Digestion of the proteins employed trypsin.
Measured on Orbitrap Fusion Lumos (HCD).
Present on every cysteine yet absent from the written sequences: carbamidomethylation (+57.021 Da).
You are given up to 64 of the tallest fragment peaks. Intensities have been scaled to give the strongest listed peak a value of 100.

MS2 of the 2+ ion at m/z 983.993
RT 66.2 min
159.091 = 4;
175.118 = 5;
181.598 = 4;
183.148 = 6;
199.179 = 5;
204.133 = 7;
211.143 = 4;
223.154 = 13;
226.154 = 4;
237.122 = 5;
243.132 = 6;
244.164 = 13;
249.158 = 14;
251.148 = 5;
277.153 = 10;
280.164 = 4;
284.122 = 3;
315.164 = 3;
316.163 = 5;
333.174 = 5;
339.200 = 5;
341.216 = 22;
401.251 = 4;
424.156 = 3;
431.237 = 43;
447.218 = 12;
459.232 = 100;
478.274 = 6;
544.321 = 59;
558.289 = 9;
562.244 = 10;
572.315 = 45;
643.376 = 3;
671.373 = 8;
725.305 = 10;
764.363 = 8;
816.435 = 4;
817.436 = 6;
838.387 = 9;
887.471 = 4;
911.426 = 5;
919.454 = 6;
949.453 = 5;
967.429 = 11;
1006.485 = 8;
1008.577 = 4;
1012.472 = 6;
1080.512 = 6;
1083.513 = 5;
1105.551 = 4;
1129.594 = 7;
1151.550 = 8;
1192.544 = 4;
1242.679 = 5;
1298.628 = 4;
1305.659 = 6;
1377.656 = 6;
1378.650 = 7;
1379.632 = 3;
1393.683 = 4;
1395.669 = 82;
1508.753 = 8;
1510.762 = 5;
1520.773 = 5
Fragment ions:
| m/z | ion |
|---|---|
| 204.13 | y2 |
| 333.17 | y3 |
| 447.22 | y4 |
| 562.24 | y5 |
| 725.31 | y6 |
| 838.39 | y7 |
| 967.43 | y8 |
| 1080.51 | y9 |
| 1151.55 | y10 |
| 1298.63 | y11 |
| 1395.67 | y12 |
| 1508.75 | y13 |
| 459.23 | b4 |
| 572.32 | b5 |
| 816.44 | b7 |
| 887.47 | b8 |
| 1129.59 | b10 |
| 1242.68 | b11 |
| 1520.77 | b13 |
| 315.16 | y3-H2O |
| 1377.66 | y12-H2O |
| 1378.65 | y12-NH3 |
| 431.24 | a4 |
| 544.32 | a5 |
| 183.15 | internal-PL-CO |
| 211.14 | internal-PL |
| 223.15 | internal-LH-CO |
| 243.13 | internal-IE |
| 249.16 | internal-LY-CO |
| 251.15 | internal-LH |
| 277.15 | internal-LY |
| 316.16 | internal-PFA |
| 558.29 | internal-PFAIE |
| 671.37 | internal-PFAIEL |
Peptide: [Gln->pyro-Glu]-QPLHIPFAIELYDNEGK
Confidence: 99%
Modifications: cyclisation to pyroglutamate on the N-terminus
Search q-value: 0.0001